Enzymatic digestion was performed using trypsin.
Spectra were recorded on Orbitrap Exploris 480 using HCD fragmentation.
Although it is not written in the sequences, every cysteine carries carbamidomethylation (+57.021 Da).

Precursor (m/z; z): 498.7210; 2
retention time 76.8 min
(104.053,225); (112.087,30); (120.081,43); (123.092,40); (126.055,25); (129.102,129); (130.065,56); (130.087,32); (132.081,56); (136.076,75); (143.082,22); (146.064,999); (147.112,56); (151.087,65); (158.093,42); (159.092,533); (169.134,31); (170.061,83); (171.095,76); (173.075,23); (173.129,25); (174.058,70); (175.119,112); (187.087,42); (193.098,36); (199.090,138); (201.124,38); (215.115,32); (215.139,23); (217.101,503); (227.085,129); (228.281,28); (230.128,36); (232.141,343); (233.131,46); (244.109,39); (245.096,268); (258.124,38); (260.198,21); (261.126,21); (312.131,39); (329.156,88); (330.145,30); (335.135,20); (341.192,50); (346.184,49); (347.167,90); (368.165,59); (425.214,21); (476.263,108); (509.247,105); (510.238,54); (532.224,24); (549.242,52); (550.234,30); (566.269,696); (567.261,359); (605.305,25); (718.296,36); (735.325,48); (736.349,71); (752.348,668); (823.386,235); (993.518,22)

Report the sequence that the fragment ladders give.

With a charge of 2+, the precursor at m/z 498.7210 amounts to 995.427 Da as a neutral molecule.

Beginning at water plus a proton (19.018), read the y ions from the C-terminus:
y1 175.119: +156.101 = R
y2 232.141: +57.022 = G
y3 346.184: +114.043 = N
y4 509.247: +163.063 = Y
y5 566.269: +57.022 = G
y6 752.348: +186.079 = W
y7 823.386: +71.038 = A
The whole peptide (MH+) lies 173.05 above the last y ion, matching M(+15.99) with the terminal +26.02

Beginning at a proton (1.007), read the b ions from the N-terminus:
b1 174.058: +173.051 = M(+15.99) with the terminal +26.02
b2 245.096: +71.038 = A

(+26)-M(ox)AWGYNGR matches; calculated mass 995.428 Da.

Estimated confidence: highly likely
Labelled peaks: 175.12 = y1; 232.14 = y2; 346.18 = y3; 509.25 = y4; 566.27 = y5; 752.35 = y6; 823.39 = y7; 174.06 = b1; 245.10 = b2; 158.09 = y1-NH3; 215.12 = y2-NH3; 329.16 = y3-NH3; 549.24 = y5-NH3; 735.33 = y6-NH3; 368.17 = y6-NH3++; 227.09 = b2-H2O; 146.06 = a1; 217.10 = a2; 230.13 = int AW-CO; 244.11 = int WG; 258.12 = int AW; 335.14 = int GYN; 104.05 = immonium M; 112.09 = immonium R-NH3; 136.08 = immonium Y; 159.09 = immonium W